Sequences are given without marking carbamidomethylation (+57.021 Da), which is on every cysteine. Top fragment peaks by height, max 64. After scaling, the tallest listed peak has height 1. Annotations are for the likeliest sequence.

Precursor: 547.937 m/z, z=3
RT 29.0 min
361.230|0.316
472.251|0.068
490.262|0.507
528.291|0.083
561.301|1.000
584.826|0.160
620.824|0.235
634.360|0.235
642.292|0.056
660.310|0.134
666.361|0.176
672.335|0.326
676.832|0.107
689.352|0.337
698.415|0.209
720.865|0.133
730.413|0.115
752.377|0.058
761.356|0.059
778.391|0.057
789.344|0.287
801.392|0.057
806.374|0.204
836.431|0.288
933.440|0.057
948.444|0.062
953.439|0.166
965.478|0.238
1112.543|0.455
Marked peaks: y4 (490.262); y5 +A (561.301); y6 +Q (689.352); y7 +F (836.431); y8 +E (965.478); y9 +F (1112.543); y10^2 +K (620.824); y12^2 +AE (720.865); b7 (806.374); b8 +F (953.439); y4-H2O (472.251); y6-NH3 (672.335); y8-NH3 (948.444); y11-NH3^2 (676.832); b6-NH3 (660.310); b7-NH3 (789.344)
Potential peptides:
  SNAEKFEFQAEVSR - 0.99
Chemical formula: C71H108N20O25 | Theoretical neutral mass: 1640.7794 Da | Backbone bonds with an ion: 8 of 13 | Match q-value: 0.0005 | Precursor neutral mass: 1640.789 Da | Stretches of unproven order: S1-N2, A3-E4, E11-R14

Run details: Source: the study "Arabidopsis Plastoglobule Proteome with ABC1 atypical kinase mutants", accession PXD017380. The sample was prepared from Arabidopsis thaliana. Experimental condition: strain: Col-0; time: 2.5 weeks growth; medium: soil, 16 hour photoperiod. The proteins had been digested by trypsin. Note that the instrument was Q Exactive.